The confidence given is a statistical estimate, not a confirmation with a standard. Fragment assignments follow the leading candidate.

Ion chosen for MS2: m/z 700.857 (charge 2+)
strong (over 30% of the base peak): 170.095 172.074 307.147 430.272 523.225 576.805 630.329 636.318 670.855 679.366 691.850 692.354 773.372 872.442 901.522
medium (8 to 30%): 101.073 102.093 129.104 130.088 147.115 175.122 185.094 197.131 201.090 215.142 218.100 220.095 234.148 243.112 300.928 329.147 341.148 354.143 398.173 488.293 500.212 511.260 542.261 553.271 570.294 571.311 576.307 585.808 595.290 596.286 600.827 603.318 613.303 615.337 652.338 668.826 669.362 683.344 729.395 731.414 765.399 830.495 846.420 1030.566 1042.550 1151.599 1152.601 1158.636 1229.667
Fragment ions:
* 101.073 = Q immonium
* 129.104 = y1-H2O
* 130.088 = y1-NH3
* 147.115 = y1
* 307.147 = y2
* 341.148 = b3-H2O
* 398.173 = b4-H2O
* 511.260 = b5-H2O
* 523.225 = y4
* 576.805 = y10-H2O++
* 585.808 = y10++
* 691.850 = prec-H2O++
* 692.354 = prec-H2O++ isotope
* 765.399 = b7
* 773.372 = y6
* 872.442 = y7
* 1042.550 = y9
* 1152.601 = y10-H2O
Top candidate: ETQGLVHISEC[Carbamidomethyl]K
Match confidence: 99%
Explained intensity: 35% | Cleavages seen: 8 of 11 | Observed mass: 1399.699 Da

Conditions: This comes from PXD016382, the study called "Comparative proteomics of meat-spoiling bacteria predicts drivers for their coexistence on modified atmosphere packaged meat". Conditions of this sample: material: bacterial cells; medium: meat simulation medium; time: exponential growth phase. Proteins were digested with trypsin. The measurements used Q Exactive HF-X as the mass spectrometer and HCD for fragmentation.